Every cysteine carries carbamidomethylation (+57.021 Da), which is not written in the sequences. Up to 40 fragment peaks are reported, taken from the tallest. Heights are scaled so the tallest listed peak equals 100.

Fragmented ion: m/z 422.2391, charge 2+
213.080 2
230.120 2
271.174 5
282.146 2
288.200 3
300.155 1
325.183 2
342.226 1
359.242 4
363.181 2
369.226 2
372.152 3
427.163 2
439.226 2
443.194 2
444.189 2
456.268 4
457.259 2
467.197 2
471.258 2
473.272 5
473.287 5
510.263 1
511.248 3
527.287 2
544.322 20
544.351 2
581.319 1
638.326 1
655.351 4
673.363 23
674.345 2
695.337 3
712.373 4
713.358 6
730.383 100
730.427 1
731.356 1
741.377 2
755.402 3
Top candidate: IGEANALR (confidence 99%)
Modified residues: none
Calculated monoisotopic mass: 842.4610 Da
Mass error: +3.1 ppm
Matched intensity: 78%
Backbone bonds with an ion: 6 of 7
Protein: Enoyl-CoA hydratase/isomerase family protein (BruAb1_0016, Q57FZ6)
Residues: 156-163
Neutral mass: 842.464 Da
What each peak is: y2-NH3 (271.174); b3-H2O (282.146); y2 (288.200); b3 (300.155); y3 (359.242); internal GEAN (372.152); y4 (473.287); y5-NH3 (527.287); y5 (544.322); y6-H2O (655.351); y6 (673.363); y7-H2O (712.373); y7-NH3 (713.358); y7 (730.383)

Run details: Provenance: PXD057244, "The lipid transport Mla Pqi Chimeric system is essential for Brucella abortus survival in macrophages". Sample origin: Brucella abortus. Sample conditions: material: cell lysate; extract: Strep-tag affinity pull-down of MpcA (MagStrep XT beads). Enzymatic digestion was performed using trypsin. The mass spectrometer used for acquisition was timsTOF Pro.